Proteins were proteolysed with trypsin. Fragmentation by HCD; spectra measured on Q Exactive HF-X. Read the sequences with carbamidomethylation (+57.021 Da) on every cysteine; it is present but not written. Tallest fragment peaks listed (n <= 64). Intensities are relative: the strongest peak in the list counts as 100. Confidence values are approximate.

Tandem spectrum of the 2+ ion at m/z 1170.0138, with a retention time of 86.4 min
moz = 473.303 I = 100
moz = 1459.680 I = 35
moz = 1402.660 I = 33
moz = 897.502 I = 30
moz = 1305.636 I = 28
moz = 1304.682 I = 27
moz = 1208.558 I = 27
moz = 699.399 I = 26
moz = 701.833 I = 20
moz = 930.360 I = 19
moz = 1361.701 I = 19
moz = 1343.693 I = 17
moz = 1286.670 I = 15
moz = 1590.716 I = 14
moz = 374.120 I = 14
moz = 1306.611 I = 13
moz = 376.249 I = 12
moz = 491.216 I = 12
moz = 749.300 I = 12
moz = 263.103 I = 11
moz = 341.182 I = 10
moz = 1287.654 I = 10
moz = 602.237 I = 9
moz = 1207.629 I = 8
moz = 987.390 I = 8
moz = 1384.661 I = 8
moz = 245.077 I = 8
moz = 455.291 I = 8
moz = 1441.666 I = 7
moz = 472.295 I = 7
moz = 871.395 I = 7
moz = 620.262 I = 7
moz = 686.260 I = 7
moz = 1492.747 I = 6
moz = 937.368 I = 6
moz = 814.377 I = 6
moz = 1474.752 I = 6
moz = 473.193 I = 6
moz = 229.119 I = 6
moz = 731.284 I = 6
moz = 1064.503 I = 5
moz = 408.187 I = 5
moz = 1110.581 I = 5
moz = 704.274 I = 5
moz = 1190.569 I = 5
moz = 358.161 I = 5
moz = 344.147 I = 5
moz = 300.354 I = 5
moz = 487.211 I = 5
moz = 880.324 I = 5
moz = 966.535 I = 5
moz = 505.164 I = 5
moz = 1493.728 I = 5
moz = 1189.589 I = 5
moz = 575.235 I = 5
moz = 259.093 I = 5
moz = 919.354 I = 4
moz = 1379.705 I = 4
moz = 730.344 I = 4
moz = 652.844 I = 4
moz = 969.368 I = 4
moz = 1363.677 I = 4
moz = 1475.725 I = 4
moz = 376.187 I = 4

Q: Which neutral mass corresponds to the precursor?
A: The value is 2338.013 Da, the product of (m/z − 1.00728) and 2.

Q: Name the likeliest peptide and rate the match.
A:
- FDLDEEMGPPGSS(ph)PTPEPPQK(+4) (0.98)

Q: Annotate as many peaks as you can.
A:
473.303: y4
1459.680: y14
1402.660: y13
897.502: y8
1304.682: y13-H3PO4
1208.558: y11
699.399: y6
701.833: y13++
1361.701: y14-H3PO4
1590.716: y15
374.120: int DEE
376.249: y3
491.216: b4
749.300: b6
263.103: b2
1207.629: y12-H3PO4
1384.661: y13-H2O
245.077: int DE
455.291: y4-H2O
1441.666: y14-H2O
620.262: b5
1492.747: y15-H3PO4
937.368: b8
473.193: int DLDE
229.119: int DL
731.284: b6-H2O
1064.503: y9
1110.581: y11-H3PO4
358.161: int LDE
344.147: int DLD
505.164: int DEEM
259.093: int EE
919.354: b8-H2O
730.344: y14++
652.844: y13-H3PO4++
376.187: b3

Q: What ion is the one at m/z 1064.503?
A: The ion y9 gives the peak at m/z 1064.503; it corresponds to the last 9 residues (SPTPEPPQK), charge 1+.